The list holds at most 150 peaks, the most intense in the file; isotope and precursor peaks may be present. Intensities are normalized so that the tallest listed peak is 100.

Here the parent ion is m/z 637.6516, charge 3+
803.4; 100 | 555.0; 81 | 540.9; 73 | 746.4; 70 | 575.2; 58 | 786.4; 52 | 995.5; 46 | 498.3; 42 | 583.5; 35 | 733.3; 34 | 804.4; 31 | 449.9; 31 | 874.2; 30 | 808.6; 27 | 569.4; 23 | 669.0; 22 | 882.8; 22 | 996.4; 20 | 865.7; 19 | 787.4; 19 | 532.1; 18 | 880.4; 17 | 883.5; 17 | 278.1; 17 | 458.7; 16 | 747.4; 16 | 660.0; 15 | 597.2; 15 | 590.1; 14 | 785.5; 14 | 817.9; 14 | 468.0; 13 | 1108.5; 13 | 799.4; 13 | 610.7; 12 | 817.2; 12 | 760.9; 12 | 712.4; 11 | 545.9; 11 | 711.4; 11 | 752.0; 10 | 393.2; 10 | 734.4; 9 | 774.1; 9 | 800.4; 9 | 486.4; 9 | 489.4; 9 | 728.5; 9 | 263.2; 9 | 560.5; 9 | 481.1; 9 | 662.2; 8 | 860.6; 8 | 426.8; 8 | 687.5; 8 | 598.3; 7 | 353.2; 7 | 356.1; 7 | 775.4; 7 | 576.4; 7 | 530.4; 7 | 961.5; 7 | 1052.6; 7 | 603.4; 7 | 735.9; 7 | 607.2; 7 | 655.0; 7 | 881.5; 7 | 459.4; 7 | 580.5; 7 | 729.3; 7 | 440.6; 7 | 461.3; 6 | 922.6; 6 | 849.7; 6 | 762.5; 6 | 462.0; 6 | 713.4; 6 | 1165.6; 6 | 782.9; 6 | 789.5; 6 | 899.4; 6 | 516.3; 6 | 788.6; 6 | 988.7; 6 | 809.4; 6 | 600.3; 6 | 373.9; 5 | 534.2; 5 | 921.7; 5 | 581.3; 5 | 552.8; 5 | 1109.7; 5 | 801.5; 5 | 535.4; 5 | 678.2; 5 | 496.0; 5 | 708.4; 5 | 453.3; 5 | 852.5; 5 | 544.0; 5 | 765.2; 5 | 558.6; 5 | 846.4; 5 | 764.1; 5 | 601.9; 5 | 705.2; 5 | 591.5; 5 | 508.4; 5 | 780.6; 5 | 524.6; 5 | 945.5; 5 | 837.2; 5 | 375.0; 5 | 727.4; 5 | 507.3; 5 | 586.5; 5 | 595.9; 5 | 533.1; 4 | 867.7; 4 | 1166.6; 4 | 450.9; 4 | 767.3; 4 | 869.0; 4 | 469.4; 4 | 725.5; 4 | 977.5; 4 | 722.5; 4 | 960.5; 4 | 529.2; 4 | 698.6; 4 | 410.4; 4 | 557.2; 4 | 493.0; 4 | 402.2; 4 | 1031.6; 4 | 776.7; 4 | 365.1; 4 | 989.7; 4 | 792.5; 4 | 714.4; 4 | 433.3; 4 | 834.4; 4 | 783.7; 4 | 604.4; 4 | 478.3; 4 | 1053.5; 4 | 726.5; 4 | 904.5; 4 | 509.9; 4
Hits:
#1 GYIHYVFDLGNGPSLMK (0.99)
Modifications: none; Precursor mass error: -3.5 ppm; Matched intensity: 48%; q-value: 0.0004; Neutral mass: 1909.933 Da
Identified fragments: 278.1 [y2] | 393.2 [y8-H2O 2+] | 449.9 [y9-H2O 2+] | 458.7 [y9 2+] | 478.3 [y4] | 489.4 [b8-H2O 2+] | 498.3 [b8 2+] | 545.9 [b9-H2O 2+] | 555.0 [b9 2+] | 575.2 [y5] | 576.4 [y5 M+1] | 583.5 [b10 2+] | 590.1 [y11 2+] | 660.0 [b12-H2O 2+] | 669.0 [b12 2+] | 733.3 [b6] | 734.4 [b6 M+1] | 746.4 [y7] | 747.4 [y7 M+1] | 752.0 [b14-H2O 2+] | 760.9 [b14 2+] | 803.4 [y8] | 804.4 [y8 M+1] | 808.6 [b15-H2O 2+] | 817.9 [b15 2+] | 880.4 [b7] | 881.5 [b7 M+1] | 882.8 [b16 2+] | 995.5 [b8] | 996.4 [b8 M+1] | 1031.6 [y10] | 1108.5 [b9] | 1109.7 [b9 M+1] | 1165.6 [b10] | 1166.6 [b10 M+1]

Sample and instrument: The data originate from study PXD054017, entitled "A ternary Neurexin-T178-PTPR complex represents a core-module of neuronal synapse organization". The study's record names Mus musculus and Rattus norvegicus. Experimental condition: material: brain membrane fraction; treatment: affinity purification with anti-PTPRS; method: Orbitrap Elite, CID top10. Proteolytic enzyme: trypsin. Ion dissociation was performed by CID. Fragment masses are of low resolution, good to about 0.5 m/z.